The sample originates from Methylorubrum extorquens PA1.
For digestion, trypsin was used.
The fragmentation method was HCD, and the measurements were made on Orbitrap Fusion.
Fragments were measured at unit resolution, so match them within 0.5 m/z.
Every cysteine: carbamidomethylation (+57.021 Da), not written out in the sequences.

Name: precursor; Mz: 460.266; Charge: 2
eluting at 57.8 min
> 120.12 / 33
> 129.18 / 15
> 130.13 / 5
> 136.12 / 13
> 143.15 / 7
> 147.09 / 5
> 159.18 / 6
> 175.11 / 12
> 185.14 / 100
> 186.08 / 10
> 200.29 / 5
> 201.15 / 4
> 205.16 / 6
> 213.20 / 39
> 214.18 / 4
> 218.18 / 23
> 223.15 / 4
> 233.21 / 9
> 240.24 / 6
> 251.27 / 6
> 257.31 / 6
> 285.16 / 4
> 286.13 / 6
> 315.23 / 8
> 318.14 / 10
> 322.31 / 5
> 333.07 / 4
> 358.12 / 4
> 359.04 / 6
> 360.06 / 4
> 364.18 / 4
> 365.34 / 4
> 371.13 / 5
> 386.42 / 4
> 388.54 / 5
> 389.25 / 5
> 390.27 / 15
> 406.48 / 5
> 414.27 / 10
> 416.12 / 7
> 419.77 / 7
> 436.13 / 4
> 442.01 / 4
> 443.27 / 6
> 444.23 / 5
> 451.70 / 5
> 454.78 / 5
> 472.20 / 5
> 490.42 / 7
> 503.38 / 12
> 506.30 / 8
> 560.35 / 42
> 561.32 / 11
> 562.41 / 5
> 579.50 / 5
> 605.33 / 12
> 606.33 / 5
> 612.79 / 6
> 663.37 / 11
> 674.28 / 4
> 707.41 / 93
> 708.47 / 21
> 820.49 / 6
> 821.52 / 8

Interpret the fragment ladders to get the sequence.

The neutral mass of the precursor (m/z 460.266, 2+) is 918.517 Da.

From a start of water plus a proton (19.018), the y ions read from the C-terminal end:
y1 147.09: +128.07 = K/Q
y2 218.18: +71.09 = A
y4 390.27: +172.09 = a gap that fits A + T, or D + G (order open)
y5 503.38: +113.11 = L/I
y6 560.35: +56.97 = G
y7 707.41: +147.06 = F
y8 820.49: +113.08 = L/I
Last y ion to MH+: 99.03 = V

The steps fix VLFGL{172.09}A(K/Q), where a mass stands for residues that they leave open. Mass does not tell L from I, so L stands for either.

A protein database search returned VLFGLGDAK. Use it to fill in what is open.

172.09 Da is GD, whose residues add up to 172.048.
Calculated mass 918.517 Da; observed 918.517 Da.

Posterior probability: 0.99
Matched peaks: 147.09 is y1 +K, 218.18 is y2 +A, 390.27 is y4 +GD, 503.38 is y5 +L, 560.35 is y6 +G, 707.41 is y7 +F, 820.49 is y8 +L, 213.20 is b2 +VL, 129.18 is y1-H2O, 315.23 is y3-H2O, 185.14 is a2, 389.25 is a4, 120.12 is imm F, 561.32 is y6 iso1, 708.47 is y7 iso1